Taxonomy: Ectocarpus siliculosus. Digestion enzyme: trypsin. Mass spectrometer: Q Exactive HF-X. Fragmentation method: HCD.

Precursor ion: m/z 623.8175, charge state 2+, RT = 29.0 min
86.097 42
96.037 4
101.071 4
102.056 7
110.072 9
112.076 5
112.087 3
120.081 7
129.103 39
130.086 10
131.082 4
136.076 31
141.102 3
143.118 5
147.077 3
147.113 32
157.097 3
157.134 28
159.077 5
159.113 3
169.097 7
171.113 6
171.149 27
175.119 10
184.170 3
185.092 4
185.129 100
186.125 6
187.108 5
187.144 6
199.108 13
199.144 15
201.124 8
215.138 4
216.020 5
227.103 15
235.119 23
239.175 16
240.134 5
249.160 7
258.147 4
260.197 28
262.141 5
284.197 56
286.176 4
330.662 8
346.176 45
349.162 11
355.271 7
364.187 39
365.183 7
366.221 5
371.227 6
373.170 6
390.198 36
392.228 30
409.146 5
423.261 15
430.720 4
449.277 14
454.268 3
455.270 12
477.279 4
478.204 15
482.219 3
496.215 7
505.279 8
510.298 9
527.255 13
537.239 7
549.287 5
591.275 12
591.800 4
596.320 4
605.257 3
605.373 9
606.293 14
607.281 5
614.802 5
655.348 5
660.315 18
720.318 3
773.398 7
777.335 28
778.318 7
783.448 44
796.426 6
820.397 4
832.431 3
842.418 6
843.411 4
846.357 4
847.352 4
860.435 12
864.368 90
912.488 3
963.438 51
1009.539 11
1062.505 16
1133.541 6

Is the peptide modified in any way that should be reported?
No, nothing to report.

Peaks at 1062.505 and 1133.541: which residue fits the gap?
With a residue mass of 71.037, alanine (A) matches the gap of 71.036.

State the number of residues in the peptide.
12 residues long.

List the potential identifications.
1) LAVVSGENSQDK [0.99]

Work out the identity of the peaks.
b2 (185.129), y8 (864.368), b3 (284.197), y9 (963.438), Imm-L/I (86.097), y1-H2O (129.103), y3 (390.198), y1 (147.113), y7 (777.335), a2 (157.134), y10 (1062.505), y5 (591.275), y1-NH3 (130.086), Imm-E (102.056), y11 (1133.541), y3-NH3 (373.170), y2 (262.141), int. VVS (286.176), y8-NH3 (847.352), Imm-Q (101.071), y8-H2O (846.357), y6 (720.318), y9^2+ (482.219)

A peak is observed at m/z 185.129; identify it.
That's b2 at m/z 185.129, in other words the first 2 residues (LA), charge 1+.